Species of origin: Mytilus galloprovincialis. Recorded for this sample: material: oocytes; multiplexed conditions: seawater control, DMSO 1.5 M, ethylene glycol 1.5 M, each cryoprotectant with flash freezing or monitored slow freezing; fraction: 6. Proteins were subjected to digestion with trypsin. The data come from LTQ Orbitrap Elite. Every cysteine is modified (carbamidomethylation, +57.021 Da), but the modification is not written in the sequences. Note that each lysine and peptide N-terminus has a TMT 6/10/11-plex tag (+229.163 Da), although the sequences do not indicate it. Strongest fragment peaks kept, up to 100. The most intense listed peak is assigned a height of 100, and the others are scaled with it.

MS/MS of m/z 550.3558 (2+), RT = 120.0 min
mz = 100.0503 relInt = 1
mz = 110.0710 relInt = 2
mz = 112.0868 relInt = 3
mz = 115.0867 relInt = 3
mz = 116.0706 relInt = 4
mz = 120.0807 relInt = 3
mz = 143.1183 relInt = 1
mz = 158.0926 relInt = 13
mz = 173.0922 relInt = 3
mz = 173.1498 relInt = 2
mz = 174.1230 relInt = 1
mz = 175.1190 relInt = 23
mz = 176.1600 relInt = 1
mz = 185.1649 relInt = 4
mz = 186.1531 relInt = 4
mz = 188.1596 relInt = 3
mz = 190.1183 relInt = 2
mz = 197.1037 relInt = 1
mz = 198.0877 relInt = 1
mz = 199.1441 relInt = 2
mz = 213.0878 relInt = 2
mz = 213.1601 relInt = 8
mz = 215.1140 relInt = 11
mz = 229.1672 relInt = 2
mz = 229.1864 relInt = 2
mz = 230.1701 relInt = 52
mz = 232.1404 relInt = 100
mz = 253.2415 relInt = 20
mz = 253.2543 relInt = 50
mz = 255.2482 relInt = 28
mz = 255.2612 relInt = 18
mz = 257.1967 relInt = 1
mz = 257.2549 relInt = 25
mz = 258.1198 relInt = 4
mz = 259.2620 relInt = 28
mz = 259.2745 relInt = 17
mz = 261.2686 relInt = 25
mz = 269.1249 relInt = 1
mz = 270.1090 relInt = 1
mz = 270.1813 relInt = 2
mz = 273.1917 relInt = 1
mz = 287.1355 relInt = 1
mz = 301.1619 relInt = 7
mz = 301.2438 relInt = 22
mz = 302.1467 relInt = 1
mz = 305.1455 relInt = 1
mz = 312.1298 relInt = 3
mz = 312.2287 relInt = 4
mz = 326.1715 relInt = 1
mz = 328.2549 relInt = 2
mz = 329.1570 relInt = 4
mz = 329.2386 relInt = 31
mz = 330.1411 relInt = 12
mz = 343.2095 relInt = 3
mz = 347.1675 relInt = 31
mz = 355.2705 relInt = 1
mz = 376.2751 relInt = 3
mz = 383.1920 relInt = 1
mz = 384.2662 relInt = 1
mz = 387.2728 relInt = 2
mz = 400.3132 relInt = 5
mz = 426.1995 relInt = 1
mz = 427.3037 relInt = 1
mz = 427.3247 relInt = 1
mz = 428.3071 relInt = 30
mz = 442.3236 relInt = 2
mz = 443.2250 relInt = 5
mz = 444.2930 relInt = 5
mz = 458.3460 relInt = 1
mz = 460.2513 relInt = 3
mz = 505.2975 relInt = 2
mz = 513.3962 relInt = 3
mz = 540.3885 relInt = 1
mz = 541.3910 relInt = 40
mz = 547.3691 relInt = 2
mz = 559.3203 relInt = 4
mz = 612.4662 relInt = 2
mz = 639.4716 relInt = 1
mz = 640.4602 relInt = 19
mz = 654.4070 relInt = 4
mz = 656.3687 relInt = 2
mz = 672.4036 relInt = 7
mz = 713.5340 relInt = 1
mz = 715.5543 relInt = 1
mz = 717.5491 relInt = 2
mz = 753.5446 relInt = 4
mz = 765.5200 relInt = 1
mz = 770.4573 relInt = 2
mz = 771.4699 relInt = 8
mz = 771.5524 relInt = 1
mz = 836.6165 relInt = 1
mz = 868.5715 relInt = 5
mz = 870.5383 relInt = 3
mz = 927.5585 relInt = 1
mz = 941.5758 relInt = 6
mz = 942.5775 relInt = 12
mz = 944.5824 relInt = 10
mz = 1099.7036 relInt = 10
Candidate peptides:
- VVLVLN[+0.9840]GR | 99%
Elemental formula: C47[13C]4H91N12[15N]O13; Calculated monoisotopic mass: 1098.6964 Da; Precursor error: +0.6 ppm; Bond coverage: 7 of 7; Protein's organism: Mytilus galloprovincialis; Residues whose order the peaks leave open: none
Ions assigned: 175.1190 y1; 232.1404 y2; 347.1675 y3; 460.2513 y4; 559.3203 y5; 672.4036 y6; 771.4699 y7; 329.2386 b1; 428.3071 b2; 541.3910 b3; 640.4602 b4; 753.5446 b5; 868.5715 b6; 158.0926 y1-NH3; 215.1140 y2-NH3; 329.1570 y3-H2O; 330.1411 y3-NH3; 443.2250 y4-NH3; 301.2438 a1; 400.3132 a2; 513.3962 a3; 612.4662 a4; 1099.7036 precursor; 185.1649 int VL-CO; 213.1601 int VL; 312.2287 int VLV; 112.0868 immonium R-NH3; 230.1701 whole tag